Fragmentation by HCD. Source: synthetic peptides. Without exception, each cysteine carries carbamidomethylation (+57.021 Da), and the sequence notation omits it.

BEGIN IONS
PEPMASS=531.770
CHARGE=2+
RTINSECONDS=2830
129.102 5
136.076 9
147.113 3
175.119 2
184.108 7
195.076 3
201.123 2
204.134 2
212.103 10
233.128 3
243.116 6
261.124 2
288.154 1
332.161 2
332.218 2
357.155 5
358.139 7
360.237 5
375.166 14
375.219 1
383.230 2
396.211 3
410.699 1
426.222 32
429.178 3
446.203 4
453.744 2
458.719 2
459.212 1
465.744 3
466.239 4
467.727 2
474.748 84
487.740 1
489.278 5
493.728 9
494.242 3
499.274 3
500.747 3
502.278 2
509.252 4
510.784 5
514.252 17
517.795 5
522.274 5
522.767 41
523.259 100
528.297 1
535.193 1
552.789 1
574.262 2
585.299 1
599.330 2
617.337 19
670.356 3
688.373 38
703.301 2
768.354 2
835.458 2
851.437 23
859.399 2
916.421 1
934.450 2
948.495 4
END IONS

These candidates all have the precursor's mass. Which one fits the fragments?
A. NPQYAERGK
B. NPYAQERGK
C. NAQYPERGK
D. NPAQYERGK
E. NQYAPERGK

Option: B; peptide: NPYAQERGK. Matched b and y ions by option: 14 for A, 18 for B, 11 for C, 14 for D and 11 for E.

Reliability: very strong
Fragment ions: y1 = 147.113 | y2 = 204.134 | y3 = 360.237 | y4 = 489.278 | y5 = 617.337 | y6 = 688.373 | y7 = 851.437 | y7 2+ = 426.222 | y8 = 948.495 | y8 2+ = 474.748 | b2 = 212.103 | b3 = 375.166 | b4 = 446.203 | b5 = 574.262 | b6 = 703.301 | b7 = 859.399 | b8 = 916.421 | b8 2+ = 458.719 | y1-H2O = 129.102 | y5-H2O = 599.330 | y8-H2O 2+ = 465.744 | y8-NH3 2+ = 466.239 | b2-NH3 = 195.076 | b3-H2O = 357.155 | b3-NH3 = 358.139 | b4-NH3 = 429.178 | a2 = 184.108 | parent-H2O 2+ = 522.767 | parent-NH3 2+ = 523.259 | int(PY-CO) = 233.128 | int(PY) = 261.124 | int(PYA) = 332.161 | imm Y = 136.076